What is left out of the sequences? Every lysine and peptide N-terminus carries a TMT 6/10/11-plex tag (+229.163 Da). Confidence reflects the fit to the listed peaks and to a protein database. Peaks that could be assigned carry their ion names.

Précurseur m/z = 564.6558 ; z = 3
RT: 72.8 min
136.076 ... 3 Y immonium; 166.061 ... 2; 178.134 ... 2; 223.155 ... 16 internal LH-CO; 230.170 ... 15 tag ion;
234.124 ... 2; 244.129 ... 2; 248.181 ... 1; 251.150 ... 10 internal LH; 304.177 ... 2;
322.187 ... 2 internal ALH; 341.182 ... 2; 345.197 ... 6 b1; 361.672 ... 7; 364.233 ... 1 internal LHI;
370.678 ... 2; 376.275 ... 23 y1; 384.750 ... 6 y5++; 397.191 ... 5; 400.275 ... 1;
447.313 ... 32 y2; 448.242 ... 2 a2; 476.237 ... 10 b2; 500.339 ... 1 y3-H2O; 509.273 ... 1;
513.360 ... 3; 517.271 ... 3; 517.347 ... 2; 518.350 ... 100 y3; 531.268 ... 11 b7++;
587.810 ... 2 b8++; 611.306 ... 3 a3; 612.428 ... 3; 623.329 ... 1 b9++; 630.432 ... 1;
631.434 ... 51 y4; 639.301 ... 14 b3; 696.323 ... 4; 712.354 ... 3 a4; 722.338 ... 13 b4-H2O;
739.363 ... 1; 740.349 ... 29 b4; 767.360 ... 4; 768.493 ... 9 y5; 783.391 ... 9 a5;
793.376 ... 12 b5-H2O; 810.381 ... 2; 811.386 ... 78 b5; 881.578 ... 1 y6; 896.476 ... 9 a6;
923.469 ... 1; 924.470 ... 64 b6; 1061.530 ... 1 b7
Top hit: DMYTALHIAAK 0.99
Mods: only the fixed ones
Chemical formula: C71[13C]8H128N16[15N]2O20S
Monoisotopic mass: 1690.9482 Da
Error: -1.6 ppm
Share of listed intensity explained: 91%
Backbone bonds with an ion: 10 of 10
Precursor neutral mass: 1690.946 Da
Order taken from the database: none

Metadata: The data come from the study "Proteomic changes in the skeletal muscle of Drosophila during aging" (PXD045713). Taxon: Drosophila melanogaster. The sample: run type: fraction series; strain: w1118; material: thorax (skeletal muscle), male; mixed conditions: age 1 week and 8 weeks; fraction: 2. For digestion, trypsin was used. Acquisition details: instrument Orbitrap Fusion, fragmentation HCD.